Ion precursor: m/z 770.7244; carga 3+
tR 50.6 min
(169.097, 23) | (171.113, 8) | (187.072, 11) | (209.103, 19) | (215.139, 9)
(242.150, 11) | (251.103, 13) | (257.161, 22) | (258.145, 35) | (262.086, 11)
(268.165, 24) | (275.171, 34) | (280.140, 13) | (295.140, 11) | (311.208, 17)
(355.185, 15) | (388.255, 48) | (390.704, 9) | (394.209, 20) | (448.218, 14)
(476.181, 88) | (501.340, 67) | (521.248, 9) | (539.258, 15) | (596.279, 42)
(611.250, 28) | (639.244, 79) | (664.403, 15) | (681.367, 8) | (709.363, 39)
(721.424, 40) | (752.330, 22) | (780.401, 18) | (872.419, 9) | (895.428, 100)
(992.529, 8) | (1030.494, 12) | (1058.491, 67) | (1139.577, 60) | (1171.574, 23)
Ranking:
- AHASTAGLADYLPAVC(+47.98)GYLIQK (0.90)
Theoretical neutral mass: 2309.1362 Da
Error: +6.6 ppm
Explained intensity: 87%
Protein: Phosphoglycerate kinase (pgk, A3DBQ0)
Location: 156-177
Organism: Acetivibrio thermocellus
Precursor neutral mass: 2309.151 Da
Annotation:
(169.097, 23) <int PA> | (171.113, 8) <int GL> | (187.072, 11) <int AD> | (209.103, 19) <b2+> | (215.139, 9) <?>
(242.150, 11) <int IQ> | (251.103, 13) <?> | (257.161, 22) <y2-H2O+> | (258.145, 35) <y2-NH3+> | (262.086, 11) <?>
(268.165, 24) <int PAV> | (275.171, 34) <y2+> | (280.140, 13) <b3+> | (295.140, 11) <?> | (311.208, 17) <?>
(355.185, 15) <b8++> | (388.255, 48) <y3+> | (390.704, 9) <b9++> | (394.209, 20) <?> | (448.218, 14) <b10++>
(476.181, 88) <int PAVC(+47.98)G> | (501.340, 67) <y4+> | (521.248, 9) <b6-H2O+> | (539.258, 15) <b6+> | (596.279, 42) <b7+>
(611.250, 28) <?> | (639.244, 79) <int PAVC(+47.98)GY> | (664.403, 15) <y5+> | (681.367, 8) <a8+> | (709.363, 39) <b8+>
(721.424, 40) <y6+> | (752.330, 22) <?> | (780.401, 18) <b9+> | (872.419, 9) <y7+> | (895.428, 100) <b10+>
(992.529, 8) <?> | (1030.494, 12) <a11+> | (1058.491, 67) <b11+> | (1139.577, 60) <y10+> | (1171.574, 23) <b12+>

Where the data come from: Sample details: organism: SEM1b microbial consortium (Ruminiclostridium thermocellum, Coprothermobacter proteolyticus, Methanothermobacter thermautotrophicus and others); material: cells from culture; medium: spruce cellulose medium; time: 38 h. Proteolysis was carried out with trypsin. Instrument = Q Exactive; fragmentation = HCD.